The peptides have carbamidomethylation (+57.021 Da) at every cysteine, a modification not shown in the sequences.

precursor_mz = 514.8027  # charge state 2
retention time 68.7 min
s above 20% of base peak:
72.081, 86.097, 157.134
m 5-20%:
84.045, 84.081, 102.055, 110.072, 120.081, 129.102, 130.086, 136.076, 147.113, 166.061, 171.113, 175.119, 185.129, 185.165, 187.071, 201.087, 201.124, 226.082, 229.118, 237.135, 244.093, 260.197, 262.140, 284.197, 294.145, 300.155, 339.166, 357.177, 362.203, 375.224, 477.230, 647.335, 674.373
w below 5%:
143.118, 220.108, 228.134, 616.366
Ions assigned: y1 (147.113) | y2 (260.197) | y5 (616.366) | b2 (185.129) | b3 (284.197) | y1-18 (129.102) | y1-17 (130.086) | a2 (157.134) | int(VE-28) (201.124) | int(NE-18) (226.082) | int(IN) (228.134) | int(VE) (229.118) | int(NE) (244.093) | int(EIN-18) (339.166) | int(EIN) (357.177) | imm. V (72.081) | imm. E-18 (84.045) | imm. K-17 (84.081) | imm. L/I (86.097) | imm. E (102.055)
Suggested sequence: AIVEINELK (confidence 99%)
Molecular formula: C46H81N11O15
Bond coverage: 5 of 8
Order not shown by the fragments: A1-I2, I5-E7

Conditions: Sample organism: Staphylococcus aureus. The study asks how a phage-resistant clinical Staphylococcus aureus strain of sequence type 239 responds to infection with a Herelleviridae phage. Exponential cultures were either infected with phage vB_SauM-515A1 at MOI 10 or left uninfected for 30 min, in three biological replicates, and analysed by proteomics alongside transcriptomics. The sample: strain: SA191REV (sequence type 239); material: cells; medium: LB. For digestion, trypsin was used. Which instrument? Q Exactive HF.